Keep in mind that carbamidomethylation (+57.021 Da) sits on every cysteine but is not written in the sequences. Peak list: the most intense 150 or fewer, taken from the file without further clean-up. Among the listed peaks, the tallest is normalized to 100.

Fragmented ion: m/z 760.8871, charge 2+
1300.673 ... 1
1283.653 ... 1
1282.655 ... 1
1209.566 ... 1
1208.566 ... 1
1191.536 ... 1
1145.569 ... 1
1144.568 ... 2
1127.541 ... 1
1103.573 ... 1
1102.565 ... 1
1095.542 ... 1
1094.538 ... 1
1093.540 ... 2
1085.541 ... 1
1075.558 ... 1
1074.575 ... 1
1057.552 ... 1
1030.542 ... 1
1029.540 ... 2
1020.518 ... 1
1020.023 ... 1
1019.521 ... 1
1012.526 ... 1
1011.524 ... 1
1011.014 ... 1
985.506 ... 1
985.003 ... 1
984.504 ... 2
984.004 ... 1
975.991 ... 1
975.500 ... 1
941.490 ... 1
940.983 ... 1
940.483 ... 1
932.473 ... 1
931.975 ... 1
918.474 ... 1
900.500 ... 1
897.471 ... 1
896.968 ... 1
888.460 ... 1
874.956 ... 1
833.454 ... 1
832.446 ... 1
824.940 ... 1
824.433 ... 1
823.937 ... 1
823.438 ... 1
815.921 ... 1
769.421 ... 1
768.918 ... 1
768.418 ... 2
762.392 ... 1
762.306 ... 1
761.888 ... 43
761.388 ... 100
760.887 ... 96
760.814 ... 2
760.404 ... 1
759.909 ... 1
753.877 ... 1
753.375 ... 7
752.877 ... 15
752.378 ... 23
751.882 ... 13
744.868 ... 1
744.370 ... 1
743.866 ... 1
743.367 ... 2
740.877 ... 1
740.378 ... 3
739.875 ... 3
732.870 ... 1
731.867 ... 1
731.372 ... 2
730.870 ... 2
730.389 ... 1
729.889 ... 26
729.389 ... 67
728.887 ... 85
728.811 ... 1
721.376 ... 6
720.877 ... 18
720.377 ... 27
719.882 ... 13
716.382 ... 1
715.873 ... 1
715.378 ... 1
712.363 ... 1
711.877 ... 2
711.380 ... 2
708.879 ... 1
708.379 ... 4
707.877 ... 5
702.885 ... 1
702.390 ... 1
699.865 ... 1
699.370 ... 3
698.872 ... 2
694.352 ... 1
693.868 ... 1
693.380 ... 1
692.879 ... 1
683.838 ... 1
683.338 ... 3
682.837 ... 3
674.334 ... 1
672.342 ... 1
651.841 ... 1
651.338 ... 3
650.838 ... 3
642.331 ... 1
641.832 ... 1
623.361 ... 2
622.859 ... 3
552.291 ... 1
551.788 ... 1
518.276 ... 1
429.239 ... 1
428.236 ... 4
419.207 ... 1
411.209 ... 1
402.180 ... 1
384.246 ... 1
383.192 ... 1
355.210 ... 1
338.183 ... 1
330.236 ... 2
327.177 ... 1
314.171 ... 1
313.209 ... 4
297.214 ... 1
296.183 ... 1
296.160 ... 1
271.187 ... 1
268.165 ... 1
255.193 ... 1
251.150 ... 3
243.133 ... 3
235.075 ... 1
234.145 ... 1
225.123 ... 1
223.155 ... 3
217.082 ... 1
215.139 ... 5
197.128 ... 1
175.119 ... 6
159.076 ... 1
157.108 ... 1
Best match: RRDEM(diox)LGLVPM(ox)R
Chance of being right: 0.30
Alternatives: anything else (confidence 0.70)
Neutral mass: 1519.760 Da
Marked peaks: y1-H2O = 157.108, y1 = 175.119, b2-NH3 = 296.183, b2 = 313.209, y3-CH4SO = 355.210, y3-NH3 = 402.180, b3-NH3 = 411.209, y3 = 419.207, b3 = 428.236, b3 13C = 429.239, y4 = 518.276, b9^2 = 551.788, b9^2 13C = 552.291, y11-CH4SO^2 = 650.838, y11-CH4SO^2 13C = 651.338, y11-CH4SO^2 13C2 = 651.841, y11^2 = 682.837, y11^2 13C = 683.338, y11^2 13C2 = 683.838, precursor-CH4SO^2 = 728.887, precursor-CH4SO^2 13C = 729.389, precursor-CH4SO^2 13C2 = 729.889, precursor-CH4SO^2 13C3 = 730.389, precursor-H2O^2 = 751.882, precursor-NH3^2 = 752.378, precursor-NH3^2 13C = 752.877, precursor-NH3^2 13C2 = 753.375, precursor-NH3^2 13C3 = 753.877, precursor^2 = 760.887, precursor^2 13C = 761.388, precursor^2 13C2 = 761.888, precursor^2 13C3 = 762.392, y8-CH4SO = 900.500, y9-CH4SO = 1029.540, y9-CH4SO 13C = 1030.542, a9 = 1074.575, b9-NH3 = 1085.541, y9 = 1093.540, y9 13C = 1094.538, y9 13C2 = 1095.542, b9 = 1102.565, b9 13C = 1103.573, y10-CH4SO = 1144.568, y10-CH4SO 13C = 1145.569, y10-NH3 = 1191.536, y10 = 1208.566, y10 13C = 1209.566, b11-CH4SO = 1282.655, b11-CH4SO 13C = 1283.653, y11-CH4SO = 1300.673

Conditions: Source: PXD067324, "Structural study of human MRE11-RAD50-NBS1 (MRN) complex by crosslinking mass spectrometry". Material from Homo sapiens was analysed. The sample: material: purified recombinant MRN complex with ATM and DNA; strain: Expi293F (expression host); treatment: BS3 crosslinking with 80 bp dsDNA, ATP and ATM; extract: in-gel trypsin digest. Enzymatic digestion was performed using trypsin. Measurements were performed with Orbitrap Exploris 480 as the instrument. Processing: isotope clusters collapsed and converted to charge 1; other peaks left as measured.